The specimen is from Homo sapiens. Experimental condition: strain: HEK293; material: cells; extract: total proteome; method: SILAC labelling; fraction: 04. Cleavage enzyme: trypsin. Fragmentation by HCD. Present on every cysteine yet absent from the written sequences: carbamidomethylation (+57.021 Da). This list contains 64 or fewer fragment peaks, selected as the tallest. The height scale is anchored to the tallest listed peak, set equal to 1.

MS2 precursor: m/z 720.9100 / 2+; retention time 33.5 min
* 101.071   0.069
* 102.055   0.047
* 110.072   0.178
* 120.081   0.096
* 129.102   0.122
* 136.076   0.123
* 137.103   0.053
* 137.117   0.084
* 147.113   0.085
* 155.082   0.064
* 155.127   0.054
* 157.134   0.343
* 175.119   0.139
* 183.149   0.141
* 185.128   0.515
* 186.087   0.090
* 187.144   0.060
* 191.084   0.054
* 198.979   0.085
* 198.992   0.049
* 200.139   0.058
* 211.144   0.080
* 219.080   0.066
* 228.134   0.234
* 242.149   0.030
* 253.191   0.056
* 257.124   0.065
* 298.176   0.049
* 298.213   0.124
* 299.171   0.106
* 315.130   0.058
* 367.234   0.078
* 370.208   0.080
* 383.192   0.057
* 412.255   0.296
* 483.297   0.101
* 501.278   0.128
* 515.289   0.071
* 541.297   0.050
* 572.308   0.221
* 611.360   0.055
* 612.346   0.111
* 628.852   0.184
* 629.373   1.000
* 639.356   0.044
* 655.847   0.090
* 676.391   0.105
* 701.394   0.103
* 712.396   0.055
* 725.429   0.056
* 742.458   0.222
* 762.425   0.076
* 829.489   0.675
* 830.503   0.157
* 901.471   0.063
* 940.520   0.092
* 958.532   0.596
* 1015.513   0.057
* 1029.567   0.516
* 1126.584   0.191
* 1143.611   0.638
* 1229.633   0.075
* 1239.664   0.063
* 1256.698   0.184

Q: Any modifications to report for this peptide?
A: None.

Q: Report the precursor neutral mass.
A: First m/z − 1.00728, then × 2: 1439.805 Da.

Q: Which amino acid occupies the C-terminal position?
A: Lysine, i.e. K.

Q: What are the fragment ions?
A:
147.11  y1
629.37  y5
742.46  y6
829.49  y7
958.53  y8
1029.57  y9
515.29  y9^2+
1143.61  y10
572.31  y10^2+
1256.70  y11
628.85  y11^2+
185.13  b2
298.21  b3
412.26  b4
483.30  b5
129.10  y1-18
611.36  y5-18
725.43  y6-17
940.52  y8-18
1126.58  y10-17
1239.66  y11-17
676.39  y12-18^2+
157.13  a2
712.40  precursor-17^2+
183.15  internal LP-28
186.09  internal NA
200.14  internal LN-28
211.14  internal LP
228.13  internal LN
298.18  internal SLP
299.17  internal LNA
315.13  internal NAE
101.07  imm(Q)
102.06  imm(E)

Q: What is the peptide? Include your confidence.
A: ALLNAESLPTQRK 0.99

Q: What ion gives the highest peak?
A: m/z 629.373 = y5; the last 5 residues (PTQRK), charge 1+.

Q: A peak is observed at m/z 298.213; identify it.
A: The peak at m/z 298.213 is assigned to b3, which represents the first 3 residues (ALL), charge 1+.